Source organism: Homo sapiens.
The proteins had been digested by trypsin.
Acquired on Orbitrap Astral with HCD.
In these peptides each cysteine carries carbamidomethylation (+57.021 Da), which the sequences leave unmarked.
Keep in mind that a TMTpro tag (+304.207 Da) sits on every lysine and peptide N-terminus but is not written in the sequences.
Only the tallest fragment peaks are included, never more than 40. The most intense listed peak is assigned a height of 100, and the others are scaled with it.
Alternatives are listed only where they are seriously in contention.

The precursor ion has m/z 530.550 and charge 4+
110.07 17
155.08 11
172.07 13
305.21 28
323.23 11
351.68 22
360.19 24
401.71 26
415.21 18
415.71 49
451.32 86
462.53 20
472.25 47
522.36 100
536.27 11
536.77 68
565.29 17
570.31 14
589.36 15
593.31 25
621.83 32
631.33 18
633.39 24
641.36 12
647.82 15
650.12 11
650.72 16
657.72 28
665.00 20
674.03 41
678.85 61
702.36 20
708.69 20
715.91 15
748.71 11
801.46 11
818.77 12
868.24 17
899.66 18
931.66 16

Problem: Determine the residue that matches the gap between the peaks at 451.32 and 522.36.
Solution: The separation is 71.04, consistent with alanine (A) at residue mass 71.04.

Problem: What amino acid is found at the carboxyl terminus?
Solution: Lysine, symbol K.

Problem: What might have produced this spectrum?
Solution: MEHQLELGNLQAK
Assignment confidence: very high

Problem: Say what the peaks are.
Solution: 522.36 y2 | 451.32 y1 | 536.77 b6^2 | 678.85 b9^2 | 415.71 b4^2 | 472.25 b5^2 | 621.83 b8^2 | 305.21 cleaved tag | 593.31 b7^2 | 633.39 y3-17 | 351.68 b3^2 | 702.36 b3 | 110.07 immonium H | 565.29 b2 | 172.07 internal GN

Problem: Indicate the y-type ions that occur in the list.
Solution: y1 and y2.

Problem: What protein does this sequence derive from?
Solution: CAP-Gly domain-containing linker protein 2 (CLIP2, Q9UDT6), residues 658 to 670.